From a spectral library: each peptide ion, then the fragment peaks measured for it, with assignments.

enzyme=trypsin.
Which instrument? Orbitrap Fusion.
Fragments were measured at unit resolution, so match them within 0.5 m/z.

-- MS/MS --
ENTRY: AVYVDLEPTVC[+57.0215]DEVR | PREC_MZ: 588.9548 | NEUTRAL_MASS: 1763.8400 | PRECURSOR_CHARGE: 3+
Product m/z	abundance	Ion
120.14	0.118
129.12	0.157
130.11	0.125
136.10	0.742	imm. Y
143.11	0.626	a2
147.10	0.102
157.09	0.106	y1-H2O
159.04	0.144
171.08	0.390	b2
173.11	0.126
175.18	0.210	y1
185.07	0.161
187.14	0.141
199.12	0.268
201.11	0.338
215.08	0.184
217.10	0.113
229.09	0.191
235.18	0.513
243.12	0.138
263.16	0.221
274.18	0.181	y2
334.15	0.262	b3
358.16	0.172
378.15	0.306
403.24	0.154	y3
405.16	0.119
436.73	0.153
437.18	0.200
479.24	0.125
488.22	0.510	y8(2+)
488.70	0.356
489.24	0.230
518.26	0.322	y4
521.14	0.143
548.26	0.148	b5
562.28	0.133
580.37	0.116
620.29	0.168
661.29	0.170	b6
664.32	0.125
678.27	0.979	y5
679.24	0.292	y5+i
680.23	0.117
713.33	0.107
721.84	0.136
722.37	0.123
775.34	0.127
777.31	0.537	y6
778.27	0.314	y6+i
790.36	0.177	b7
803.35	0.159
803.83	0.122
804.34	0.110
872.39	0.104
873.41	0.162
878.36	0.349	y7
879.35	0.154	y7+i
888.35	0.117
957.38	0.330
958.38	0.247
975.41	1.000	y8
976.41	0.478	y8+i
977.38	0.205
Posterior probability: 99%

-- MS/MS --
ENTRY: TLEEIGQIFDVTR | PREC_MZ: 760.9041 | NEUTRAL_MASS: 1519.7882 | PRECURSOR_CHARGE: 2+
Product m/z	abundance	Ion
136.08	0.049
143.07	0.049
147.11	0.057
175.06	0.090	y1
187.08	0.499	a2
199.13	0.051
215.10	0.297	b2
243.07	0.068
259.02	0.187	y2-NH3
276.11	0.072	y2
283.07	0.048
299.07	0.050
326.15	0.084	b3-H2O
344.13	0.140	b3
372.20	0.105
375.20	0.062	y3
412.21	0.061
445.17	0.074	a4
455.18	0.064	b4-H2O
473.19	0.234	b4
490.27	0.100	y4
496.10	0.055
512.18	0.068
558.27	0.073	a5
568.25	0.053	b5-H2O
586.25	0.074	b5
601.17	0.053
604.69	0.053
614.19	0.055
625.27	0.050	b6-H2O
637.33	0.262	y5
638.28	0.075	y5+i
652.34	0.052
658.18	0.053
691.30	0.052
693.19	0.070
704.24	0.054
743.26	0.050
750.36	0.193	y6
751.29	0.137
751.82	0.071	precursor-H2O(2+)
752.30	0.104
793.30	0.048
795.39	0.074
800.35	0.068
826.25	0.048
839.33	0.059
878.38	0.120	y7
879.42	0.050	y7+i
884.37	0.059	b8
918.36	0.062	y8-NH3
931.45	0.049
935.44	1.000	y8
936.43	0.425	y8+i
963.40	0.094
964.47	0.064
1048.52	0.309	y9
1049.56	0.145	y9+i
1076.42	0.069
1077.56	0.050
1177.59	0.169	y10
1178.54	0.121	y10+i
1306.58	0.190	y11
1307.59	0.151	y11+i
Posterior probability: 99%

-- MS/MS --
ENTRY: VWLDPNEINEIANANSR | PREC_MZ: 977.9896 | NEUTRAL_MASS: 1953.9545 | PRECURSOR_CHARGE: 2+
Product m/z	abundance	Ion
127.03	0.126
132.04	0.059
159.09	0.062	imm. W
175.14	0.064	y1
187.02	0.108
212.01	0.073
258.08	0.312	a2
262.08	0.062	y2
282.16	0.065
286.10	1.000	b2
287.07	0.195
313.14	0.067
341.12	0.198
357.21	0.056
376.17	0.086	y3
398.15	0.067
399.25	0.107	b3
415.15	0.193
447.20	0.112	y4
454.23	0.103
456.15	0.075
514.21	0.220	b4
515.22	0.102	b4+i
561.19	0.209	y5
562.23	0.075	y5+i
569.18	0.094
632.24	0.627	y6
633.28	0.112	y6+i
712.76	0.082
713.30	0.135
721.32	0.686	y13(2+)
721.80	0.566
722.28	0.205
745.33	0.328	y7
746.36	0.090	y7+i
762.82	0.073
779.29	0.079	y14(2+)
812.28	0.072
814.37	0.060
821.57	0.065
854.38	0.113	b7
855.35	0.065	b7+i
874.41	0.212	y8
875.49	0.094	y8+i
928.76	0.089
938.35	0.069
967.39	0.074	b8
969.36	0.117
970.41	0.061
988.42	0.508	y9
989.46	0.303	y9+i
990.45	0.088
1045.42	0.167
1101.51	0.296	y10
1102.44	0.136	y10+i
1230.52	0.190	y11
1231.47	0.081	y11+i
1441.73	0.577	y13
1442.61	0.458	y13+i
1443.65	0.165
1556.61	0.148	y14
1557.71	0.189
1669.76	0.101	y15
1670.60	0.063	y15+i
Posterior probability: 99%

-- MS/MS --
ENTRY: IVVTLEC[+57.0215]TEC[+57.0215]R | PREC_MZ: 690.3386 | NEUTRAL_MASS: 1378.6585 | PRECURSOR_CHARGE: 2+
Product m/z	abundance	Ion
129.08	0.254
130.07	0.102
136.09	0.222
147.13	0.158
159.05	0.120
171.09	0.132
173.09	0.235
175.12	0.146	y1
185.19	0.872	a2
186.10	0.125
187.09	0.303
199.02	0.175
200.09	0.138
201.10	0.286
213.14	1.000	b2
214.12	0.144
215.16	0.307
243.06	0.110
244.13	0.110
272.14	0.108
286.13	0.103
312.22	0.172	b3
313.17	0.105
335.13	0.108	y2
357.15	0.111
385.24	0.126	a4
395.23	0.155	b4-H2O
409.25	0.128
413.28	0.120	b4
464.11	0.125	y3
484.18	0.120	y7(2+)
559.27	0.133
565.29	0.134	y4
575.22	0.102
589.27	0.102
630.36	0.102
641.18	0.108
653.24	0.127
669.35	0.146
681.33	0.205	precursor-H2O(2+)
681.78	0.146
725.20	0.428	y5
726.22	0.125	y5+i
759.35	0.115
798.78	0.194
799.39	0.132
850.38	0.133
854.23	0.885	y6
855.24	0.374	y6+i
877.38	0.125
925.38	0.104
965.43	0.143
967.36	0.612	y7
968.31	0.208	y7+i
1050.38	0.137	y8-H2O
1051.41	0.120
1068.34	0.982	y8
1069.39	0.435	y8+i
1094.37	0.103
1165.45	0.165
1166.48	0.173
1167.43	0.924	y9
1168.42	0.542	y9+i
1169.39	0.111
Posterior probability: 99%

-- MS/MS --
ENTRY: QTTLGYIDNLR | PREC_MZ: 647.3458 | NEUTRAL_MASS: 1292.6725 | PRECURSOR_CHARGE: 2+
Product m/z	abundance	Ion
129.09	0.081
130.13	0.049
136.07	0.097	imm. Y
147.10	0.066
157.09	0.054	y1-H2O
159.06	0.049
173.13	0.069
175.10	0.091	y1
184.12	0.067
185.14	0.167
187.12	0.101
199.12	0.045
200.16	0.043
201.07	0.066
202.14	0.078	a2
203.12	0.062
212.12	0.119	b2-H2O
213.10	0.095
214.15	0.040
215.11	0.057
228.14	0.050
229.06	0.043
230.11	0.166	b2
231.09	0.057
244.11	0.046
288.19	0.044	y2
295.15	0.064
296.12	0.057
313.16	0.131	b3-H2O
314.15	0.063
331.19	0.067	b3
343.16	0.044
363.20	0.046
382.25	0.041
399.20	0.056
402.27	0.170	y3
409.20	0.045
426.24	0.049	b4-H2O
427.21	0.096	b4-NH3
466.20	0.046
484.23	0.127	b5-NH3
517.27	0.204	y4
518.24	0.075	y4+i
620.31	0.070
620.82	0.046
629.32	0.108
629.82	0.076
630.34	0.351	y5
631.34	0.095	y5+i
638.31	0.521	precursor-H2O(2+)
638.83	0.404
639.30	0.059
793.42	0.281	y6
794.40	0.098	y6+i
850.41	1.000	y7
851.37	0.382	y7+i
852.32	0.055
935.37	0.042
939.37	0.043
963.44	0.248	y8
964.45	0.111	y8+i
1064.49	0.428	y9
1065.52	0.235	y9+i
1165.50	0.066
Posterior probability: 99%

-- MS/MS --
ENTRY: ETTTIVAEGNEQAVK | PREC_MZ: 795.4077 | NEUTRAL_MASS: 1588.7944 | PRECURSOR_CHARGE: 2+
Product m/z	abundance	Ion
130.12	0.039
147.07	0.038	y1
185.05	0.061
203.08	0.042	a2
213.09	0.050	b2-H2O
268.07	0.045
296.09	0.037
298.13	0.056
314.10	0.048	b3-H2O
317.14	0.046	y3
344.21	0.032
379.04	0.053
397.12	0.256
398.15	0.064
415.14	0.356	b4-H2O
415.63	0.032
416.09	0.062
433.20	0.092	b4
443.20	0.036
445.24	0.070	y4
482.20	0.032
492.20	0.054
500.19	0.044
510.14	0.191
518.22	0.068	a5
528.22	0.300	b5-H2O
529.17	0.042
546.20	0.071	b5
574.26	0.044	y5
591.15	0.031
599.26	0.068
609.25	0.041
611.12	0.047
612.18	0.032
627.27	0.063	b6-H2O
680.24	0.049	y13(2+)
688.32	0.035	y6
699.24	0.045
703.24	0.041
711.37	0.033
723.11	0.035
745.31	0.329	y7
745.76	0.053
746.35	0.117
762.77	0.055
777.29	0.033
782.29	0.057
786.79	0.036
856.31	0.038	y8-H2O
874.33	0.285	y8
875.38	0.099	y8+i
928.32	0.033	y9-NH3
945.39	0.749	y9
946.40	0.265	y9+i
1026.47	0.031	y10-H2O
1044.45	1.000	y10
1044.92	0.035
1045.42	0.495
1045.87	0.041
1046.36	0.035
1157.51	0.161	y11
1158.55	0.102	y11+i
1258.55	0.085	y12
1359.54	0.042
Posterior probability: 99%